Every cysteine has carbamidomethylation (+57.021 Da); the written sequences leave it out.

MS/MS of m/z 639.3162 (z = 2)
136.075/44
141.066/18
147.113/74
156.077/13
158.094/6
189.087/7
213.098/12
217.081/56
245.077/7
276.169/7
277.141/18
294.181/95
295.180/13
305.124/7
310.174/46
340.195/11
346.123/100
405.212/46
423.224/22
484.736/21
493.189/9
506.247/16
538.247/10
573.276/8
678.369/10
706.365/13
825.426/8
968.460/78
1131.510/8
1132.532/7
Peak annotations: 147.113 [y1]; 310.174 [y2]; 506.247 [b4]; 706.365 [b6]; 968.460 [b8]; 484.736 [b8^2+]; 1131.510 [b9]; 277.141 [b2-NH3]; 678.369 [a6]; 136.075 [immonium Y]
Proposed sequence: HRPDSIFDYK
Match probability: 90%
Precursor mass error: -1.7 ppm
Matched intensity: 41%
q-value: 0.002
Measured neutral mass: 1276.618 Da
Residues the ladder does not order: H1-D4, S5-I6, F7-D8

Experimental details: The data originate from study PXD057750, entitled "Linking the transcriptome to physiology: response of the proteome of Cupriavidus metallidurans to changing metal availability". The sample is from Cupriavidus metallidurans CH34. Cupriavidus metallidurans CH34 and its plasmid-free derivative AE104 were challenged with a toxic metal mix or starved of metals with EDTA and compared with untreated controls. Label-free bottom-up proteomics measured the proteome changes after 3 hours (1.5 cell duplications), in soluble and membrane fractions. Experimental condition: medium: Tris-buffered mineral salt medium with sodium gluconate. The protease here was trypsin. These are HCD spectra acquired on Orbitrap Exploris 480.